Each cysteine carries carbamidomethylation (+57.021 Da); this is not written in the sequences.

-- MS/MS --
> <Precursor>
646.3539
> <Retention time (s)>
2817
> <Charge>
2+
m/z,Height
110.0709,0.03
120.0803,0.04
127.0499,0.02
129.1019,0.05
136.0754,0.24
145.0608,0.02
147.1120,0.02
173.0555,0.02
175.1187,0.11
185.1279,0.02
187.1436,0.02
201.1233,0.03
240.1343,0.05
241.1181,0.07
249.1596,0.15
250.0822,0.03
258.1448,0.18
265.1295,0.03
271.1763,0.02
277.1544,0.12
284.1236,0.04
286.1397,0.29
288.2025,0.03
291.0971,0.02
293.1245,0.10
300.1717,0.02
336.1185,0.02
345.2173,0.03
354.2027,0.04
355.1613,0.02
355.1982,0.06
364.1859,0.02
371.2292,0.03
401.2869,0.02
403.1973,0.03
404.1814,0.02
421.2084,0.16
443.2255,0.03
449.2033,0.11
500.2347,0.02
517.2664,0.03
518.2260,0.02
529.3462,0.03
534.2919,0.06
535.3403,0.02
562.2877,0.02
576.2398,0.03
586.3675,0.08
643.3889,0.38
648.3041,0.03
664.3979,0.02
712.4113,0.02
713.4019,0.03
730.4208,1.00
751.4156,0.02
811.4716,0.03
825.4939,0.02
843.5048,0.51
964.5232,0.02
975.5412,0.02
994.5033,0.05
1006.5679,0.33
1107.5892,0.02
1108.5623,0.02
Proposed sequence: N(deam)GIYLSGGGALLR
Probability correct: 0.98
Molecular formula: C57H94N16O18
Share of listed intensity explained: 77%
Bonds covered: 10 of 12
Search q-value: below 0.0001
Protein's organism: Prevotella intermedia
Neutral mass: 1290.693 Da
Order not fixed by the main ion series: N1-G2, G9-A10
Fragment ions: [(730.4208, "y8+"), (843.5048, "y9+"), (643.3889, "y7+"), (1006.5679, "y10+"), (286.1397, "b3+"), (136.0754, "imm(Y)"), (258.1448, "a3+"), (421.2084, "a4+"), (249.1596, "internal IY-CO"), (277.1544, "internal IY"), (175.1187, "y1+"), (449.2033, "b4+"), (586.3675, "y6+"), (534.2919, "a5+"), (529.3462, "y5+"), (288.2025, "y2+"), (201.1233, "internal LS"), (364.1859, "internal YLS"), (173.0555, "b2+"), (401.2869, "y3+"), (185.1279, "internal AL"), (825.4939, "y9-H2O+"), (271.1763, "y2-NH3+"), (145.0608, "a2+"), (562.2877, "b5+"), (712.4113, "y8-H2O+")]

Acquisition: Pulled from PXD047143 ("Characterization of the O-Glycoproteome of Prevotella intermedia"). Species sampled: Prevotella intermedia ATCC 25611 = DSM 20706. Sample conditions: strain: ATCC 25611. Digest: trypsin. Mass spectrometer used: Orbitrap Fusion Lumos.